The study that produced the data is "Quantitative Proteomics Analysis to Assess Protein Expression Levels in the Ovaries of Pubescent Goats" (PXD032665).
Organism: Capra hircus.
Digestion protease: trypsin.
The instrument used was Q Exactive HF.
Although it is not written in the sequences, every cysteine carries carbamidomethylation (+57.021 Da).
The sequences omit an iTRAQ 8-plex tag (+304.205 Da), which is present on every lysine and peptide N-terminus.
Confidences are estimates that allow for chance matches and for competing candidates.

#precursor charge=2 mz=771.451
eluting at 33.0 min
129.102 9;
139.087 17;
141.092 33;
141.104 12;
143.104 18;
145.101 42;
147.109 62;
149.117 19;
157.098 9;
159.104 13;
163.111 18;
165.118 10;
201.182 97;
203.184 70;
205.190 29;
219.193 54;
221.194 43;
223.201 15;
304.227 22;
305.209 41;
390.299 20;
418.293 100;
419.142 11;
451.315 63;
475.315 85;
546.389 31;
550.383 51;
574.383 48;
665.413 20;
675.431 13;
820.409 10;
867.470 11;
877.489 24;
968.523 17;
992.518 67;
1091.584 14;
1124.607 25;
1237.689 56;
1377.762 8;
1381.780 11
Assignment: LGVTSDDVK, probability 0.99
Mods: only the fixed ones | Elemental formula: C53[13C]14H116N16[15N]2O22 | Theoretical neutral mass: 1540.8922 Da | Matched intensity: 50% | Bonds covered: 7 of 8 | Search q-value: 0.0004
Ion assignments: 129.10 (internal GV-CO); 157.10 (internal GV); 305.21 (cleaved tag); 390.30 (a1); 418.29 (b1); 419.14 (internal TSDD); 451.32 (y1); 475.32 (b2); 546.39 (a3); 550.38 (y2); 574.38 (b3); 665.41 (y3); 675.43 (b4); 867.47 (y5); 877.49 (b6); 968.52 (y6); 992.52 (b7); 1091.58 (b8); 1124.61 (y8)